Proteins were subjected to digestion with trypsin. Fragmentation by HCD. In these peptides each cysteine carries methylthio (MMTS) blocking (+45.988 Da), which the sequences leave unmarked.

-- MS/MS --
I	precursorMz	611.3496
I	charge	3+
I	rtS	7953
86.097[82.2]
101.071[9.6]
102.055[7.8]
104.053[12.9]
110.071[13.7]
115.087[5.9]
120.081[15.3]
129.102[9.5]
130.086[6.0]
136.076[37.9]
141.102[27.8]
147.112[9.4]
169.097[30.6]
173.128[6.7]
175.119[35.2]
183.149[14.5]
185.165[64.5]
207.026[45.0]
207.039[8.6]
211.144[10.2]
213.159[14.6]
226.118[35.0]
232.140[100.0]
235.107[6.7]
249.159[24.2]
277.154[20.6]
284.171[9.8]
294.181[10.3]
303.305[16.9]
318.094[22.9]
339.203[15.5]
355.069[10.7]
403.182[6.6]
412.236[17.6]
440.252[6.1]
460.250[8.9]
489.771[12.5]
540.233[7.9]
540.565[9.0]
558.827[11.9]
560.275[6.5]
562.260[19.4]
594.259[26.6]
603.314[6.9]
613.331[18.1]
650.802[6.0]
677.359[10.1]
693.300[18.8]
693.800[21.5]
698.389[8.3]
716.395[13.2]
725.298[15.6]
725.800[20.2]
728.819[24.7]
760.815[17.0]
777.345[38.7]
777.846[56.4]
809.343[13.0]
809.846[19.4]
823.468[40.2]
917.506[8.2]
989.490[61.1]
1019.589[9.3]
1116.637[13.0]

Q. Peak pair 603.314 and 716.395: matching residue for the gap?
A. Delta = 113.081; match: leucine or isoleucine (L/I) (residue mass 113.084).

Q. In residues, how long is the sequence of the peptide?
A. Number of residues: 16.

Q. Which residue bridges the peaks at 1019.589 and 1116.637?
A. The observed gap, 97.048, agrees with the residue mass of proline (P), 97.053.

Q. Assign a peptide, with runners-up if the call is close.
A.
- YLTPQLPPVPIISEHK | 99%

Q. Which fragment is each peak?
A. imm L/I = 86.10, imm Q = 101.07, imm E = 102.06, imm H = 110.07, y(1)-H2O+ = 129.10, y(1)-NH3+ = 130.09, imm Y = 136.08, y(1)+ = 147.11, a(2)+ = 249.16, b(2)+ = 277.15, y(2)+ = 284.17, internal PPV = 294.18, internal PQL = 339.20, y(7)++ = 412.24, internal LTPQ = 440.25, y(10)++ = 558.83, b(5)+ = 603.31, y(5)+ = 613.33, internal PIISEH = 677.36, b(6)-H2O+ = 698.39, b(6)+ = 716.40, y(7)+ = 823.47, y(9)+ = 1019.59, y(10)+ = 1116.64